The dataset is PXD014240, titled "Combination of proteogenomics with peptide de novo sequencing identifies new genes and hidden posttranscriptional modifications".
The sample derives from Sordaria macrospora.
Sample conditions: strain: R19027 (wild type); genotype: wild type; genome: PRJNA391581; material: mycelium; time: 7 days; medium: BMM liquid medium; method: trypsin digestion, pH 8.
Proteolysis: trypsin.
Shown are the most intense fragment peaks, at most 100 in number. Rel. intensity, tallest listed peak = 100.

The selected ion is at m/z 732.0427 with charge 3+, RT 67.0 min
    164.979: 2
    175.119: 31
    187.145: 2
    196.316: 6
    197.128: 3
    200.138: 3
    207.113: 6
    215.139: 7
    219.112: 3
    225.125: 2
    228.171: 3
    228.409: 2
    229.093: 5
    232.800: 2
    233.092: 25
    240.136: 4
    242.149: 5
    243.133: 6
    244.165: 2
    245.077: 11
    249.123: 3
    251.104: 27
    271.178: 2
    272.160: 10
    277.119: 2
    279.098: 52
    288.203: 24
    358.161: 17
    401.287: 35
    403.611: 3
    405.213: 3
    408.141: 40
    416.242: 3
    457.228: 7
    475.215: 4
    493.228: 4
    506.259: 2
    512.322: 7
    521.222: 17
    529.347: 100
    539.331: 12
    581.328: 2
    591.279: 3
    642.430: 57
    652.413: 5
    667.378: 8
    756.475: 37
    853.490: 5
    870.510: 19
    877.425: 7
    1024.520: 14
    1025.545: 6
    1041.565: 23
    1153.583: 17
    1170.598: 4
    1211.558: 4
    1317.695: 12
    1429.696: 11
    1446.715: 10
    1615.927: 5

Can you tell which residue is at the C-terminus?
Arginine, i.e. R.

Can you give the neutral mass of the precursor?
2193.106 Da, where the mass equals 3 times (m/z − 1.00728).

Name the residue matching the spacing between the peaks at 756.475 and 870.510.
The match is asparagine (N): gap 114.035, residue mass 114.043.

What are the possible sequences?
YDELVKEFEGNNNIQILR
Confidence in the match: near certain, 99%
Also possible: n/a

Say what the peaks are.
175.119 is y1 +R | 288.203 is y2 +L | 401.287 is y3 +I | 529.347 is y4 +Q | 642.430 is y5 +I | 756.475 is y6 +N | 870.510 is y7 +N | 1041.565 is y9 +GN | 1317.695 is y11 +FE | 1446.715 is y12 +E | 279.098 is b2 +YD | 408.141 is b3 +E | 521.222 is b4 +L | 877.425 is b7 +VKE | 271.178 is y2-NH3 | 512.322 is y4-NH3 | 853.490 is y7-NH3 | 1153.583 is y10-NH3 | 1429.696 is y12-NH3 | 251.104 is a2 | 493.228 is a4 | 215.139 is internal EL-CO | 225.125 is internal EL-H2O | 228.171 is internal VK | 229.093 is internal NN | 242.149 is internal IQ | 243.133 is internal EL | 245.077 is internal DE | 249.123 is internal EF-CO | 277.119 is internal EF | 358.161 is internal DEL | 405.213 is internal KEF | 457.228 is internal DELV

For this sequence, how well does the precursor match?
Error in ppm: -0.1 (calculated m/z 732.0428).